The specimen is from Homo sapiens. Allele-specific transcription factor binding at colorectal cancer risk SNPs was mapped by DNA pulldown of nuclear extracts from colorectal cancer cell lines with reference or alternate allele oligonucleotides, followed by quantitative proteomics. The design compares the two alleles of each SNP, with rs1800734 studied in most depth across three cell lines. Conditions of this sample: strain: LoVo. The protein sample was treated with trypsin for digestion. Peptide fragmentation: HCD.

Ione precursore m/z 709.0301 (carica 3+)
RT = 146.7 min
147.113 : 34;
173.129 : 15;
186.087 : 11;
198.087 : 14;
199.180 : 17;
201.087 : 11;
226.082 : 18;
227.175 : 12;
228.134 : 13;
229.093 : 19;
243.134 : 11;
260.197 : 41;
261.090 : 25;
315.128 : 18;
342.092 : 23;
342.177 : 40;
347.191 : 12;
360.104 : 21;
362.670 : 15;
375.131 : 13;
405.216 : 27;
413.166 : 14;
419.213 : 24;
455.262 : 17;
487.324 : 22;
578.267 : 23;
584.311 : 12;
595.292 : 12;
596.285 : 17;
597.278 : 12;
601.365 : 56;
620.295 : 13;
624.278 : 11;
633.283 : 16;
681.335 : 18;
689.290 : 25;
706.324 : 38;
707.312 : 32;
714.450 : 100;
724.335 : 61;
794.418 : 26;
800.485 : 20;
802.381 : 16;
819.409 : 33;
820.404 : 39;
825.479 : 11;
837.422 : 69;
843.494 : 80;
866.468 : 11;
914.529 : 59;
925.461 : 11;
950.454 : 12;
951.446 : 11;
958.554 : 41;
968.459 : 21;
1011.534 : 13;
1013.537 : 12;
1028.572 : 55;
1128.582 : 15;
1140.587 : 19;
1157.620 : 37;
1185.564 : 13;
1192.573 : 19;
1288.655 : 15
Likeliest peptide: [Carbamyl]-EASHKQIMENAEINNIIK (firm, 98%)
Precursor mass error: +2.4 ppm
Backbone bonds with an ion: 11 of 17
Neutral mass: 2124.068 Da
Fragment matches:
m/z 147.113: y1+
m/z 186.087: int(NA)
m/z 199.180: int(II-CO)
m/z 201.087: int(AE)
m/z 226.082: b2-H2O+
m/z 227.175: int(II)
m/z 228.134: int(IN)
m/z 229.093: int(NN)
m/z 243.134: int(EI)
m/z 260.197: y2+
m/z 261.090: int(ME)
m/z 315.128: int(ENA)
m/z 342.177: int(INN)
m/z 362.670: b6++
m/z 375.131: int(MEN)
m/z 419.213: b7++
m/z 455.262: int(INNI)
m/z 487.324: y4+
m/z 578.267: b5-H2O+
m/z 597.278: b10-H2O++
m/z 601.365: y5+
m/z 633.283: b11-NH3++
m/z 707.312: b6-NH3+
m/z 714.450: y6+
m/z 724.335: b6+
m/z 819.409: b7-H2O+
m/z 825.479: y7-H2O+
m/z 837.422: b7+
m/z 843.494: y7+
m/z 914.529: y8+
m/z 950.454: b8-H2O+
m/z 968.459: b8+
m/z 1028.572: y9+
m/z 1140.587: y10-NH3+
m/z 1157.620: y10+
m/z 1288.655: y11+